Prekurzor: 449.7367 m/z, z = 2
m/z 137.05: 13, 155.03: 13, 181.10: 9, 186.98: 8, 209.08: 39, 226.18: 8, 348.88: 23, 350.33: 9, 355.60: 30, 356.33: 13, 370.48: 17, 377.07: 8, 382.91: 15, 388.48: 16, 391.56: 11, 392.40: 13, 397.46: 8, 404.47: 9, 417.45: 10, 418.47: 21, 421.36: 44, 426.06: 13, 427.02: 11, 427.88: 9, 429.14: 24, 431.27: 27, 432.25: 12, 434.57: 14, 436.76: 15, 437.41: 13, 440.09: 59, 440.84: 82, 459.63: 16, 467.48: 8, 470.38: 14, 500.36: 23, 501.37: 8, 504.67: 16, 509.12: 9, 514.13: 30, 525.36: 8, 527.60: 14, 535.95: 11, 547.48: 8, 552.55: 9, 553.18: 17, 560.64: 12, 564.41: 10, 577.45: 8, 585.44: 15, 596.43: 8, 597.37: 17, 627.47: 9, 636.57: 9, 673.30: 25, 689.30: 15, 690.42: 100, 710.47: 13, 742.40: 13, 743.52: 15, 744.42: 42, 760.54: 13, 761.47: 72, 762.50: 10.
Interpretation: HAGYPFAK(+8) (near certain, 98%)
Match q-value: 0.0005 | Protein: CTP synthase (pyrG, A6QIX1) | Location: 316-323 | Species: Staphylococcus aureus | Stretches of unproven order: G3-Y4, P5-F6
Peak annotations: 155.03 (y1); 226.18 (y2); 470.38 (y4); 690.42 (y6); 761.47 (y7); 209.08 (b2); 429.14 (b4); 673.30 (b6); 744.42 (b7); 181.10 (a2); 440.84 (precursor-H2O++); 762.50 (y7 M+1)

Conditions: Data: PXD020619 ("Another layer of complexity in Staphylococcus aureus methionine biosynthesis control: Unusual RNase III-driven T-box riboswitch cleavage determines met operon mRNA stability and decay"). The analysed material came from Staphylococcus aureus subsp. aureus str. Newman. Enzyme: trypsin. Which fragmentation method? CID. MS2 resolution: low (0.5 m/z tolerance).